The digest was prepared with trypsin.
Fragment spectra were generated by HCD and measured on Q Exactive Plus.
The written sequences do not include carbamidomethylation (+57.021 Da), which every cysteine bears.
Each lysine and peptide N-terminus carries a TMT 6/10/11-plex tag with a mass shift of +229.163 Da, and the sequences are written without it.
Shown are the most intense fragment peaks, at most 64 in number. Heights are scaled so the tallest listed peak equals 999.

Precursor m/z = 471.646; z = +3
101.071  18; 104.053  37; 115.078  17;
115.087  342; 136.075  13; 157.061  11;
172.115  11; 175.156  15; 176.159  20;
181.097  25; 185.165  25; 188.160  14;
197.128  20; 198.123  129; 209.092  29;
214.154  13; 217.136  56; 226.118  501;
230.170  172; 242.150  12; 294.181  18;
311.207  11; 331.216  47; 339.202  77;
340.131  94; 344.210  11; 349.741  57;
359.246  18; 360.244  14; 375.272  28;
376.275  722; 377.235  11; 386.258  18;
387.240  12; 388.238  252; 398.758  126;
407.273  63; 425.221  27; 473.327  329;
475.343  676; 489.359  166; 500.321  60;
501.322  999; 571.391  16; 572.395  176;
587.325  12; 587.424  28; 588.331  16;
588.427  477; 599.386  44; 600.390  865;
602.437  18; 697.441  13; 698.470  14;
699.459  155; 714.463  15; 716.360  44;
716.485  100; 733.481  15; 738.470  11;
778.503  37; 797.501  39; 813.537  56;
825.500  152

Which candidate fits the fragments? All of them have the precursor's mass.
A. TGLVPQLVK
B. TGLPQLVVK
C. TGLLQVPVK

TGLVPQLVK, listed as A.

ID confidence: 0.99
Fragment assignments: 501.322 b3, 600.390 b4, 376.275 y1, 475.343 y2, 226.118 internal PQ, 588.427 y3, 473.327 a3, 388.238 b2, 572.395 a4, 230.170 whole tag, 699.459 y4-NH3, 825.500 b6, 198.123 internal PQ-CO, 398.758 y5-NH3++, 716.485 y4, 339.202 internal PQL, 407.273 y5++, 813.537 y5, 331.216 b1, 797.501 a6, 197.128 internal VP, 359.246 y1-NH3, 101.071 imm Q, 360.244 a2, 698.470 y4-H2O, 697.441 b5, 214.154 internal QL-CO, 242.150 internal QL